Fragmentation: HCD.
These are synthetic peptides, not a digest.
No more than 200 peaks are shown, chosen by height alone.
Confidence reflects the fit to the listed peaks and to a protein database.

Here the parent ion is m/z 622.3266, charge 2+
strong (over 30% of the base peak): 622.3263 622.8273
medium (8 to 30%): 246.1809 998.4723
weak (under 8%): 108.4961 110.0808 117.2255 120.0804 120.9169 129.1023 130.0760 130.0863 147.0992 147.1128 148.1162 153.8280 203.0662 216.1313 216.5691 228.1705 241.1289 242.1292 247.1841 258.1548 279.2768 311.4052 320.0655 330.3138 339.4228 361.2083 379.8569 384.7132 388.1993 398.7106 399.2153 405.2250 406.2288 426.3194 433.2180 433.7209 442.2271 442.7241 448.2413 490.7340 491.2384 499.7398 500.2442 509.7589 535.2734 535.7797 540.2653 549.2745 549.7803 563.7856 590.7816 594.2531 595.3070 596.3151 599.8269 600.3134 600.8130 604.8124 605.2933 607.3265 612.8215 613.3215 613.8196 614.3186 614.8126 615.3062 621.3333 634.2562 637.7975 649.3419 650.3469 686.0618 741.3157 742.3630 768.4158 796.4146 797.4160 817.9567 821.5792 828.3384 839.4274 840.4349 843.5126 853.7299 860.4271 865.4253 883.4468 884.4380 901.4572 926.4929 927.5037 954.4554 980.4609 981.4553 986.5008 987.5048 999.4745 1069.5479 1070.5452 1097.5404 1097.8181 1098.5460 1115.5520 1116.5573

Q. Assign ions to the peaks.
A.
mz,ion
622.33,precursor^2
622.83,precursor^2 M+1
998.47,b8
246.18,y2
999.47,b8 M+1
147.11,y1
1097.54,b9
1098.55,b9 M+1
129.10,y1-18
613.82,precursor-17^2
613.32,precursor-18^2
499.74,b8^2
649.34,b5
796.41,b6
130.09,y1-17
986.50,y8
241.13,b2-17
228.17,y2-18
247.18,y2 M+1
839.43,y7
883.45,b7
500.24,b8^2 M+1
258.15,b2
448.24,y4
987.50,y8 M+1
490.73,b8-18^2
405.23,b3
361.21,y3
398.71,b6^2
840.43,y7 M+1
797.42,b6 M+1
595.31,y5
120.08,imm(F)
614.32,precursor-17^2 M+1
650.35,b5 M+1
981.46,b8-17
491.24,b8-18^2 M+1
549.78,b9^2 M+1
1069.55,a9
148.12,y1 M+1
768.42,a6
388.20,b3-17
549.27,b9^2
596.32,y5 M+1
594.25,internal-PFFSD
399.22,b6^2 M+1
980.46,b8-18
1070.55,a9 M+1
442.23,b7^2
406.23,b3 M+1
203.07,internal-SD
540.27,b9-18^2
433.22,b7-18^2

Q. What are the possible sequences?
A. TRFPFFSDVK - confident

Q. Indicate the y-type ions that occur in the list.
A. y1, y2, y3, y4, y5, y7 and y8.

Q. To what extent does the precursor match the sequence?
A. Using the theoretical m/z of 622.3271, one obtains an error of -0.9 ppm.